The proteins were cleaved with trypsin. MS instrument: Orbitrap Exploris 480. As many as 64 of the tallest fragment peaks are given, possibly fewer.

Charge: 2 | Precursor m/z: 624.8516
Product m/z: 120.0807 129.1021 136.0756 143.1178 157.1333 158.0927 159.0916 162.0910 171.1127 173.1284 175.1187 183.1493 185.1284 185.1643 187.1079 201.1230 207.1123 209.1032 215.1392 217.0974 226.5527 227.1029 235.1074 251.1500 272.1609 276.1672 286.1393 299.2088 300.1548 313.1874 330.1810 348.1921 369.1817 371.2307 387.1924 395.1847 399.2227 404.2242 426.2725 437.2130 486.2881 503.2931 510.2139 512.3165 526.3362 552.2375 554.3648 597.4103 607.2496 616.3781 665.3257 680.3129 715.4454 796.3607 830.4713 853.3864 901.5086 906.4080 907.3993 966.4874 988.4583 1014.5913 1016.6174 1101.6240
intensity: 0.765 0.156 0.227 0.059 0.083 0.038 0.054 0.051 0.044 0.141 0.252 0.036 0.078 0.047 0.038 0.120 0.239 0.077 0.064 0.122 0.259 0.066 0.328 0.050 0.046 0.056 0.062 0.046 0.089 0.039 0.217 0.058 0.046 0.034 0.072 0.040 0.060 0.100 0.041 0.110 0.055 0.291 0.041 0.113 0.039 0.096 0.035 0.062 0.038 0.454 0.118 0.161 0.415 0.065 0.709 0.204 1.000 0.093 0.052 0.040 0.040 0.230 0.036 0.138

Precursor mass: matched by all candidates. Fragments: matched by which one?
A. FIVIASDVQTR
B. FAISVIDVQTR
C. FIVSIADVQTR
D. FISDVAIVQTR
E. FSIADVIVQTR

Answer: E

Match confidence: 99%
Fragment ions: 175.1187 [y1] | 276.1672 [y2] | 404.2242 [y3] | 503.2931 [y4] | 616.3781 [y5] | 715.4454 [y6] | 830.4713 [y7] | 901.5086 [y8] | 1014.5913 [y9] | 1101.6240 [y10] | 235.1074 [b2] | 348.1921 [b3] | 158.0927 [y1-NH3] | 217.0974 [b2-H2O] | 330.1810 [b3-H2O] | 207.1123 [a2] | 157.1333 [internal-IA-CO] | 173.1284 [internal-SI-CO] | 185.1284 [internal-IA] | 201.1230 [internal-SI] | 272.1609 [internal-SIA] | 286.1393 [internal-ADV] | 300.1548 [internal-IAD] | 399.2227 [internal-IADV] | 120.0807 [immonium F]